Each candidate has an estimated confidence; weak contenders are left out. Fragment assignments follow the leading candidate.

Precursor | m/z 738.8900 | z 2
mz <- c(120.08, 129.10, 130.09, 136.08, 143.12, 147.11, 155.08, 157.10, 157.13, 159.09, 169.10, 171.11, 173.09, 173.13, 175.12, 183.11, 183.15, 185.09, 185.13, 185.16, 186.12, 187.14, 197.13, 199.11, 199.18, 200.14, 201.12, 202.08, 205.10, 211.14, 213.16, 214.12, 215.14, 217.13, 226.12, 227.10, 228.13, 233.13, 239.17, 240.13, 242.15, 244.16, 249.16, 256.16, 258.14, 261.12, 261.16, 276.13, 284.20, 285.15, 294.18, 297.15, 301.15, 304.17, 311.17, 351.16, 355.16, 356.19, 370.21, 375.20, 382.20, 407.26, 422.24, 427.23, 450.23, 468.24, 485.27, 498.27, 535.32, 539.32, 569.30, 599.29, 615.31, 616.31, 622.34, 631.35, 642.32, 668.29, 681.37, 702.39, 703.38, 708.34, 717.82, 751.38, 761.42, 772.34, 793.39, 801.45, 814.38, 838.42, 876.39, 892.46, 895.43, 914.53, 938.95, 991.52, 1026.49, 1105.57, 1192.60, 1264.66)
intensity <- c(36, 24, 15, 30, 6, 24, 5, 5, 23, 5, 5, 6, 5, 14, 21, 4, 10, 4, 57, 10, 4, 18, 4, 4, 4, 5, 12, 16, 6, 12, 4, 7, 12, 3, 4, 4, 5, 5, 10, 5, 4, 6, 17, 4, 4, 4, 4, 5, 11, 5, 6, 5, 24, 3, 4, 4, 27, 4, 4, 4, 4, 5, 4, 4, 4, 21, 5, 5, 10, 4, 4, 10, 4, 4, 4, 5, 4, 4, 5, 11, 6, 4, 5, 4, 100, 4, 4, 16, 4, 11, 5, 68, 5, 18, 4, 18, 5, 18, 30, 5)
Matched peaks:
147.11	y1 +K
294.18	y2 +F
407.26	y3 +L
535.32	y4 +Q
761.42	y6 +PE
892.46	y7 +M
991.52	y8 +V
1105.57	y9 +N
1192.60	y10 +S
185.13	b2 +LA
284.20	b3 +V
485.27	b5 +SN
129.10	y1-H2O
130.09	y1-NH3
468.24	b5-NH3
157.13	a2
143.12	AV-CO internal
171.11	AV internal
186.12	NV-CO internal
199.11	PE-CO internal
202.08	SN internal
214.12	NV internal
227.10	PE internal
240.13	AVS-H2O internal
242.15	QL internal
258.14	AVS internal
301.15	VSN internal
355.16	PEQ internal
615.31	PEQLF internal
120.08	Imm-F
616.31	PEQLF internal isotope
Candidate: LAVSNVMPEQLFK selected as M+1
Match confidence: high, 90%
Alternative assignments: none in contention
Molecular formula: C67H110N16O19S | Theoretical neutral mass: 1474.7854 Da | Intensity explained: 56% | From protein: Ubinuclein-2 (UBN2, Q6ZU65) | Observed mass: 1475.765 Da (M+1 peak)

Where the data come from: Organism of origin: Homo sapiens. Experimental condition: run type: fraction series; strain: HEK293; material: cells; dose: 1 mg peptide; fraction: 03. Digestion enzyme: trypsin. Which fragmentation method? HCD.